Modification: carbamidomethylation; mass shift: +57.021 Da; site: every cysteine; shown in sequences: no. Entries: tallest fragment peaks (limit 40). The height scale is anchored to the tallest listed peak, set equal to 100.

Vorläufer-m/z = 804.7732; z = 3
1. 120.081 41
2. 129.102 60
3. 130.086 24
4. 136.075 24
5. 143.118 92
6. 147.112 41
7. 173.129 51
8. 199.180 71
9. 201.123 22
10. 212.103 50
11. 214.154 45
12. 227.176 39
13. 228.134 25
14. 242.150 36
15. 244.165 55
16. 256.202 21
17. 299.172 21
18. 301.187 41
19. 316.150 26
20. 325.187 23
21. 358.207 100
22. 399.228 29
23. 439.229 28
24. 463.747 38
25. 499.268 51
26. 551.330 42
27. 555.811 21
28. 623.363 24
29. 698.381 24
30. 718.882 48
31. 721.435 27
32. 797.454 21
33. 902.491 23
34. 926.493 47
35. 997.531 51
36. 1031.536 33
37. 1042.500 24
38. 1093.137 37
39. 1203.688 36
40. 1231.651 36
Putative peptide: RVEAELVEALASLEGQKEEAIK
Probability: 0.90
Also possible: none found
Modified residues: none
Elemental formula: C104H178N28O37
Mass error: +2.9 ppm
Explained intensity: 37%
Neutral mass: 2411.298 Da
Matched peaks: 120.081 is b2-NH3++, 129.102 is y1-H2O, 130.086 is y1-NH3, 147.112 is y1, 399.228 is b7++, 439.229 is b4-NH3, 463.747 is b8++, 499.268 is b9++, 555.811 is b10++, 698.381 is b6, 797.454 is b7, 902.491 is y8, 926.493 is b8, 997.531 is b9, 1031.536 is y9, 1231.651 is y11

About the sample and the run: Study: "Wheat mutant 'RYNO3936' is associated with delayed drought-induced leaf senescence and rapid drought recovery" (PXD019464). Sample organism: Triticum aestivum. Wheat mutant RYNO3936 and its wild-type parent Tugela DN were subjected to water deficit stress and re-watering. Leaf proteomes were compared over time (day 0, 7, 14, 21) by iTRAQ LC-MS. Recorded for this sample: material: leaf. The digest was prepared with trypsin. Acquisition instrument: Orbitrap Fusion.